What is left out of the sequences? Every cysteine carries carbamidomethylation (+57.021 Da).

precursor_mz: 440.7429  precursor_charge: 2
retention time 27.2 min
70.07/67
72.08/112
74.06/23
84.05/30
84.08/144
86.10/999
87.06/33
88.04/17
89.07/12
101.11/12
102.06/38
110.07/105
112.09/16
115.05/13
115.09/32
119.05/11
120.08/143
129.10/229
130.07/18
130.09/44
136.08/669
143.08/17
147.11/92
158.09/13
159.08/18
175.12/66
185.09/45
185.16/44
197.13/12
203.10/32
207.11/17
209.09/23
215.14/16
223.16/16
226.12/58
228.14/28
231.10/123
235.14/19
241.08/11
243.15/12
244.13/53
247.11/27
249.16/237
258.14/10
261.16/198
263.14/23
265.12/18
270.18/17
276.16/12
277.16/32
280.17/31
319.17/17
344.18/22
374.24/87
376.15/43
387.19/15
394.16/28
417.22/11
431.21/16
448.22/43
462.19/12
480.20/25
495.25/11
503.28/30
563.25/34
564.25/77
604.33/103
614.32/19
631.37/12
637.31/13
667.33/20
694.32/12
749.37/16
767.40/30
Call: LYTEINK
Match confidence: confident, 99%
Modified residues: none
Formula: C40H65N9O13
Explained intensity: 71%
Cleavages seen: 6 of 6
Observed mass: 879.471 Da
Order not fixed by the main ion series: none
Ion assignments: imm(T) at 74.06, imm(E-H2O) at 84.05, imm(K-NH3) at 84.08, imm(L/I) at 86.10, imm(N) at 87.06, imm(K) at 101.11, imm(E) at 102.06, y1-H2O at 129.10, y1-NH3 at 130.09, imm(Y) at 136.08, y1 at 147.11, int(TE-CO) at 203.10, int(IN) at 228.14, int(TE) at 231.10, y2-H2O at 243.15, y2-NH3 at 244.13, int(YT-H2O) at 247.11, a2 at 249.16, y2 at 261.16, int(YT) at 265.12, b2 at 277.16, int(TEI) at 344.18, y3 at 374.24, int(YTE-H2O) at 376.15, int(YTE) at 394.16, y4 at 503.28, y5 at 604.33, y6 at 767.40

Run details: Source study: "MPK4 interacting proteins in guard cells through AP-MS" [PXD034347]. Source species: Arabidopsis thaliana. Recorded for this sample: treatment: bait: anti-FLAG immunoprecipitation; extract: anti-FLAG immunoprecipitate. The protease used was trypsin. The measurements used Q Exactive as the mass spectrometer and HCD for fragmentation.